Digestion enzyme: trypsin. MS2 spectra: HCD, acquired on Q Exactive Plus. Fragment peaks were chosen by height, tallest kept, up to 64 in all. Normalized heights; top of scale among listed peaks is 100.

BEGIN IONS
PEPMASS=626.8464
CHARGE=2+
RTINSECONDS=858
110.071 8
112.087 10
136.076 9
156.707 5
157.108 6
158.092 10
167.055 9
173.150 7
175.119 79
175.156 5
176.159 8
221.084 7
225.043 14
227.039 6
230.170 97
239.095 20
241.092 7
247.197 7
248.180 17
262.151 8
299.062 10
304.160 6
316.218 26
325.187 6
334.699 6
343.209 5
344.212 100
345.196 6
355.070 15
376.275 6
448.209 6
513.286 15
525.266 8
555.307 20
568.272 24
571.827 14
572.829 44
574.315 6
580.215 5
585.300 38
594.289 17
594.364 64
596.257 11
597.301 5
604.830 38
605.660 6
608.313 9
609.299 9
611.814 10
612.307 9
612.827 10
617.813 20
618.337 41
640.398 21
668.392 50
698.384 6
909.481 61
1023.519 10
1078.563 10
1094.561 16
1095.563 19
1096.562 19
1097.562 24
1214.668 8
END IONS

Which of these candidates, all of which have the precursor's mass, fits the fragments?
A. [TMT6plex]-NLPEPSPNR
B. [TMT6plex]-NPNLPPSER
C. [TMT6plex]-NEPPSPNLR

It's B: [TMT6plex]-NPNLPPSER. Tally of matched b and y ions: 4 for A, 9 for B and 4 for C.

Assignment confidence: confident
Fragment ions: 175.12 (y1), 304.16 (y2), 585.30 (y5), 698.38 (y6), 909.48 (y8), 344.21 (b1), 555.31 (b3), 668.39 (b4), 1078.56 (b8), 157.11 (y1-H2O), 158.09 (y1-NH3), 568.27 (y5-NH3), 316.22 (a1), 640.40 (a4), 618.34 (precursor-NH3++), 325.19 (int. PNL), 112.09 (Imm-R-NH3), 230.17 (whole tag)